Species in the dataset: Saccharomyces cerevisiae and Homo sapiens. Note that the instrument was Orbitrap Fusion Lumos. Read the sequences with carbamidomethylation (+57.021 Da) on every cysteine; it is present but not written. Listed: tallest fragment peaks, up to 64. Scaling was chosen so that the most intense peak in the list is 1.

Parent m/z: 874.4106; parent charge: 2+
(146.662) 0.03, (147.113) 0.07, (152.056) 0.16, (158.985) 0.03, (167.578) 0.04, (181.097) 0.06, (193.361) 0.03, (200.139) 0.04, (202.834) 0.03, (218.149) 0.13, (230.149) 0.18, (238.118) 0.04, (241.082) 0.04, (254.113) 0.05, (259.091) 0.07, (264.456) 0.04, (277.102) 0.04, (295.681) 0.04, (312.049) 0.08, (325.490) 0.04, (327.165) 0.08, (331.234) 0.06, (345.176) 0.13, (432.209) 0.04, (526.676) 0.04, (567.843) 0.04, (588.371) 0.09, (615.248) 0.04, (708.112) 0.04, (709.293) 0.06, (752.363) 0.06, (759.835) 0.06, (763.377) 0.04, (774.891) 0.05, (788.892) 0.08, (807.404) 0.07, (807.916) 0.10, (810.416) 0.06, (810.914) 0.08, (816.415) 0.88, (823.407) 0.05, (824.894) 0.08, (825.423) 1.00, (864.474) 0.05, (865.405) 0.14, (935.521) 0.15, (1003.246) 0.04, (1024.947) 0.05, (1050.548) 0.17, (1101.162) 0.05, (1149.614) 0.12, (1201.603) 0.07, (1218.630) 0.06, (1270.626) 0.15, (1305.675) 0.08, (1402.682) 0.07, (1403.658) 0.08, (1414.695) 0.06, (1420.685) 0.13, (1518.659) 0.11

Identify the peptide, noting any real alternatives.
TKDSS[Phospho]VDAFEKELAK, probability 0.95; else TKDS[Phospho]SVDAFEKELAK, probability 0.05

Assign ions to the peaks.
147.11 is y1 | 218.15 is y2 | 331.23 is y3 | 588.37 is y5 | 864.47 is y7 | 935.52 is y8 | 1050.55 is y9 | 1149.61 is y10 | 1403.66 is y12 | 1518.66 is y13 | 759.84 is y13(2+) | 230.15 is b2 | 345.18 is b3 | 432.21 is b4 | 709.29 is b12(2+) | 200.14 is y2-H2O | 1218.63 is y11-H3PO4 | 1305.68 is y12-H3PO4 | 1420.69 is y13-H3PO4 | 774.89 is y14-H3PO4(2+) | 327.17 is b3-H2O | 752.36 is b14-H3PO4(2+) | 825.42 is parent-H3PO4(2+) | 865.41 is parent-H2O(2+)

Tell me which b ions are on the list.
b2, b3, b4 and b12.

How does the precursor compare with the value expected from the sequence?
Calculated m/z: 874.4111; error: -0.6 ppm.